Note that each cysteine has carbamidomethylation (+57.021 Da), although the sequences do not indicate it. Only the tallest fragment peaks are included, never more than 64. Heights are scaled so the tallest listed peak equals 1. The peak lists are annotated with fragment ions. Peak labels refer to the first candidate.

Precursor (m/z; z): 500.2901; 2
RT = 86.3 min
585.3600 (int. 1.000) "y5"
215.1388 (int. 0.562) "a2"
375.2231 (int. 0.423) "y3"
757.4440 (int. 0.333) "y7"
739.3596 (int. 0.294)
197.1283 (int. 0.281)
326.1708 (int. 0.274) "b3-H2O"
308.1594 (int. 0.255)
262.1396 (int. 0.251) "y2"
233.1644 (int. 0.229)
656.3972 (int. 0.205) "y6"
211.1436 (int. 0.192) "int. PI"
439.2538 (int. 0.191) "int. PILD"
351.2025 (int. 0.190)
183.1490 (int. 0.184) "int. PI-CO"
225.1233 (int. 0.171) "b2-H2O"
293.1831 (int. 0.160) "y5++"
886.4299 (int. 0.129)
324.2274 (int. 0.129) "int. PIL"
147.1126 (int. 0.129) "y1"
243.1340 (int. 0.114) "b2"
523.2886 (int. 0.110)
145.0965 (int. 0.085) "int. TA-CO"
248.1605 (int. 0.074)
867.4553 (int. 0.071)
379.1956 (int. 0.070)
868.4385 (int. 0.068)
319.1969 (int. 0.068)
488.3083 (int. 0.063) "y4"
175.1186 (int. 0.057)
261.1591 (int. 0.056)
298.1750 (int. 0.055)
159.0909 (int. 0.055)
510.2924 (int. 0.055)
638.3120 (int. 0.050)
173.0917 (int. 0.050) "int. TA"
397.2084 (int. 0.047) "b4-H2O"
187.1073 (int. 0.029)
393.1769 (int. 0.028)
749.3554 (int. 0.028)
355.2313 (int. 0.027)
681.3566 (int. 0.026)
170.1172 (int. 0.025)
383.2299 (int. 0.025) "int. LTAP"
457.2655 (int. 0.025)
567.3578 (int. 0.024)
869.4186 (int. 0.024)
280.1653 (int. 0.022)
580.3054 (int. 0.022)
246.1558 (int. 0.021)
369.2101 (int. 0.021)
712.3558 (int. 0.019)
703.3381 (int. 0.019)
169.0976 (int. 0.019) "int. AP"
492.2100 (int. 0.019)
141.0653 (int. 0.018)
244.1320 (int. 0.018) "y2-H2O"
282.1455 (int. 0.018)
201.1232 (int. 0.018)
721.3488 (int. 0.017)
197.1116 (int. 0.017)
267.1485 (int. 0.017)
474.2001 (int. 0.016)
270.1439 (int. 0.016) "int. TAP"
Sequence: ELTAPILDK [0.99]
Mods: none
Monoisotopic mass: 998.5648 Da
Error: +0.8 ppm
Intensity explained: 64%
Cleavages seen: 7 of 8
Observed mass: 998.566 Da
Order not shown by the fragments: E1-L2

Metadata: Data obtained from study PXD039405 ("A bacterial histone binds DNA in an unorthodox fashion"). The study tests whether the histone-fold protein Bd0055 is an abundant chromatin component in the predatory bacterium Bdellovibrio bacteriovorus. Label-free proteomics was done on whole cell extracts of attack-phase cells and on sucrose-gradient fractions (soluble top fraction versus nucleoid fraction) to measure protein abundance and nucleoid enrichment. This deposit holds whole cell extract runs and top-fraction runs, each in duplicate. The sample: organism: Bdellovibrio bacteriovorus; material: cells; extract: whole cell extract; method: Q Exactive, HCD, 120 min gradient. Protease for the digest: trypsin. Ion dissociation was performed by HCD.